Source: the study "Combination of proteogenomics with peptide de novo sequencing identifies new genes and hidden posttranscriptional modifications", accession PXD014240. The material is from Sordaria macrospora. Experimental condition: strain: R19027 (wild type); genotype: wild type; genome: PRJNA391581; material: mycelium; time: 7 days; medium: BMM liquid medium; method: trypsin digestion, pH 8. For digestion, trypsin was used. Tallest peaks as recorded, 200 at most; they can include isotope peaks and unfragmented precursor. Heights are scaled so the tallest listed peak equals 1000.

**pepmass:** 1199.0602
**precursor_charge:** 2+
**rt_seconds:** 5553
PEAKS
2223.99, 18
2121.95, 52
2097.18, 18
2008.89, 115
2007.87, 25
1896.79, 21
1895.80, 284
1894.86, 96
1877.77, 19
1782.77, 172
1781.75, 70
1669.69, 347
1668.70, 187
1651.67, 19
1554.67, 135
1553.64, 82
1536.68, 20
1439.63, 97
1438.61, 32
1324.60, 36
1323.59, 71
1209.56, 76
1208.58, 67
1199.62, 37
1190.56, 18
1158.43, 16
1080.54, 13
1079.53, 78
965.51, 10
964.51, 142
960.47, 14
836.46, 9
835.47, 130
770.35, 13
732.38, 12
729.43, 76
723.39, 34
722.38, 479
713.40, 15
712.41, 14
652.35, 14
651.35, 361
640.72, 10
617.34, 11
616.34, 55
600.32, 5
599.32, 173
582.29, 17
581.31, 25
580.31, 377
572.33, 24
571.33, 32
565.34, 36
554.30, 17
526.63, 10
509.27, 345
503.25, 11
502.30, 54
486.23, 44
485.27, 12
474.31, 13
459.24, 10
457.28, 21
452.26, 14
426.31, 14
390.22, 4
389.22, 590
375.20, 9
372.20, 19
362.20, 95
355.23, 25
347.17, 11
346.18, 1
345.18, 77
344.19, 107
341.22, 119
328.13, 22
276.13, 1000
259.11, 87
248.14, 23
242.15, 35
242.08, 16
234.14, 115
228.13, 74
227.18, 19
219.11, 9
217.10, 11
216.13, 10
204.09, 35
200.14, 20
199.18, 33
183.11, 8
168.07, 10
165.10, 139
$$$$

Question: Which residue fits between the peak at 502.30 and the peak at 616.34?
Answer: Observed 114.04, residue mass 114.04, matched to asparagine (N).

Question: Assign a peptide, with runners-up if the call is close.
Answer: FQLLNLDDDDEDEIAAAFQSK
Reliability: almost certain

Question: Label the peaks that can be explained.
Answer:
276.13	b2
389.22	b3
722.38	y7
580.31	y5
651.35	y6
509.27	y4
1895.80	y17
1668.70	y15
599.32	b5-17
964.51	y9
835.47	y8
341.22	int LLN
2008.89	y18
234.14	y2
344.19	y3-18
362.20	y3
259.11	b2-17
1553.64	y14
1079.53	y10
345.18	y3-17
729.43	b6
228.13	int LN
1323.59	y12
1781.75	y16
1208.58	y11
616.34	b5
502.30	b4
2121.95	y19
1324.60	y12 M+1
242.15	int QL
723.39	y7 M+1
199.18	int LL-28
1438.61	y13
581.31	y5 M+1
355.23	int QLL
248.14	a2
200.14	int LN-28
1651.67	y15-17
372.20	b3-17
1877.77	y17-18
227.18	int LL
1190.56	parent-17^2
652.35	y6 M+1
712.41	b6-17
474.31	a4
1080.54	y10 M+1
485.27	b4-17
347.17	int AFQ
965.51	y9 M+1
216.13	y2-18
219.11	int AF
600.32	b5-17 M+1
390.22	b3 M+1